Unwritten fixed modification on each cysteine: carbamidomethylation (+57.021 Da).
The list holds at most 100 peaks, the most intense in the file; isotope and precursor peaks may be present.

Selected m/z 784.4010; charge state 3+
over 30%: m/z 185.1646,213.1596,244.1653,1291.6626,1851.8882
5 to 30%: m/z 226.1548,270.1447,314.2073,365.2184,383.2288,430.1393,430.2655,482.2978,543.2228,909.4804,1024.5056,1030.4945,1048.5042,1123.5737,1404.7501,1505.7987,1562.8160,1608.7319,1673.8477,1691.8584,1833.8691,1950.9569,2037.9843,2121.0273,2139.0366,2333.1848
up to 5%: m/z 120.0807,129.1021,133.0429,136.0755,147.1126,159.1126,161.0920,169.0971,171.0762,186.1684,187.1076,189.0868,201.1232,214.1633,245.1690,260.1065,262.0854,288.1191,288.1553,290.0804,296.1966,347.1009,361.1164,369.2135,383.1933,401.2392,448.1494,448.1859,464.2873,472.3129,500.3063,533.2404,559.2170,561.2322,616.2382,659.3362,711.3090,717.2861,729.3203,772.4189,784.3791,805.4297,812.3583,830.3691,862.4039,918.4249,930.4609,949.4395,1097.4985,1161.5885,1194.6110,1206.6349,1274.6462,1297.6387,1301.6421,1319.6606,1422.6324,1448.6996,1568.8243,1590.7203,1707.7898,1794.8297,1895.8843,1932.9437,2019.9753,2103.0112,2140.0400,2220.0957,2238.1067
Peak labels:
1291.6626  y12
1851.8882  y17
244.1653  y2
185.1646  a2
213.1596  b2
1562.8160  y15
2139.0366  y20
1691.8584  y16
1950.9569  y18
1404.7501  y13
2037.9843  y19
383.2288  b4-18
270.1447  VTS-18 internal
1024.5056  y9
1833.8691  y17-18
314.2073  b3
909.4804  y8
2121.0273  y20-18
482.2978  b5-18
430.2655  y4
1505.7987  y14
226.1548  y2-18
1123.5737  y10
1673.8477  y16-18
133.0429  immonium C(cam)
448.1494  CEGT internal
129.1021  y1-18
245.1690  y2 M+1
1194.6110  y11
401.2392  b4
290.0804  CE internal
189.0868  TS internal
659.3362  y6
171.0762  TS-18 internal
772.4189  y7
369.2135  GTLP internal
147.1126  y1
201.1232  VT internal
1274.6462  y12-17
186.1684  a2 M+1
288.1553  VTS internal
383.1933  PAVD internal
347.1009  CEG internal
2019.9753  y19-18
214.1633  b2 M+1
159.1126  SV-28 internal
260.1065  VC internal
2238.1067  y21
296.1966  b3-18
472.3129  a5
1932.9437  y18-18
161.0920  TS-28 internal
2140.0400  y20 M+1
500.3063  b5
187.1076  SV internal
169.0971  PA internal
448.1859  TSVC internal
2220.0957  y21-18
288.1191  EGT internal
262.0854  CE-28 internal
Peptide call: IVTSVCEGTLPAVDHINDSVPK 0.99
Precursor mass error: -1.1 ppm; Bond coverage: 19 of 21

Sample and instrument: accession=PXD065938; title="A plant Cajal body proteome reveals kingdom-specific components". The sample comes from Nicotiana benthamiana. Conditions of this sample: material: leaf nuclear fractions and isolated Cajal bodies; extract: fluorescence-activated sorted nuclei and particles, crosslink reversed; method: label-free, Orbitrap Exploris 480, top20 HCD; pooled peak list. Proteolytic enzyme: trypsin. The peak lists were processed by MaxQuant, which moves fragments of known charge to their 1+ m/z.